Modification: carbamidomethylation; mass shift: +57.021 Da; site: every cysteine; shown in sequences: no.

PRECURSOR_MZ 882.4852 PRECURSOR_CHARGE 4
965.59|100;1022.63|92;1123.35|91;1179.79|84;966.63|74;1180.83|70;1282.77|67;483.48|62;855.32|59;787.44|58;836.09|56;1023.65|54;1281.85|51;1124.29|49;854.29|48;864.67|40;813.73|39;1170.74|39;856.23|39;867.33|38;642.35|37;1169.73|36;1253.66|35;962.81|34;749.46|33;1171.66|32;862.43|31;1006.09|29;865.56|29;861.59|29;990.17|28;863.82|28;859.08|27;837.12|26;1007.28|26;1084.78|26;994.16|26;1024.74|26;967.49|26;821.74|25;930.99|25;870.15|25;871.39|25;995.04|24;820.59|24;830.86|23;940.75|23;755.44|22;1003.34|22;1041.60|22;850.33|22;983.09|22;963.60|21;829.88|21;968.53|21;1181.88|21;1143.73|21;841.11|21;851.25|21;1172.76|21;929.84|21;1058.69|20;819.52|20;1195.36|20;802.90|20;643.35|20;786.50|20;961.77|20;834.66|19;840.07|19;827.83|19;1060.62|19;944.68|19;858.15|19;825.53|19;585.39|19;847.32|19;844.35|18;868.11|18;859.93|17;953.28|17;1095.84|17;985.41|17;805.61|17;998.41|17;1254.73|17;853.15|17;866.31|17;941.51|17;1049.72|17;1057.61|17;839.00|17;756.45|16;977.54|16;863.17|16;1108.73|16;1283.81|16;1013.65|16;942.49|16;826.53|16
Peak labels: 642.35 -> y6+, 755.44 -> y7+ +L, 965.59 -> y9+ +PI, 483.48 -> y9++, 1022.63 -> y10+ +G, 1169.73 -> y11+ +F, 1282.77 -> y12+ +I, 1057.61 -> y19++, 864.67 -> b16++, 994.16 -> b18++ +MQ, 1058.69 -> b19++ +E, 1123.35 -> b20++ +E, 1179.79 -> b21++ +I, 1281.85 -> b23++ +FG, 643.35 -> y6+ iso1, 966.63 -> y9+ iso1, 1023.65 -> y10+ iso1, 1283.81 -> y12+ iso1
ID: YLAPTILTDVDPNSKVMQEEIFGPILPIVSVK 0.99
Mods: none
Molecular formula: C163H264N36O48S
Matched intensity: 31%
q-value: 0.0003
Neutral mass: 3525.912 Da
Residues whose order the peaks leave open: Y1-N13, S14-V16, M17-Q18, P24-I25, P27-K32

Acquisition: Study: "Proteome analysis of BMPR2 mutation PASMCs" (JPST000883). Sampled organism(s): Mus musculus. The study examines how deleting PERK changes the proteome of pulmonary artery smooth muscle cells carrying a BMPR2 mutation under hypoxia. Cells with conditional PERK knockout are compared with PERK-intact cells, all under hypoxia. Sample details: material: pulmonary artery smooth muscle cells; treatment: hypoxia. Proteolysis: trypsin. Note that the instrument was Orbitrap Fusion ETD. Fragment m/z values are accurate only to about 0.5.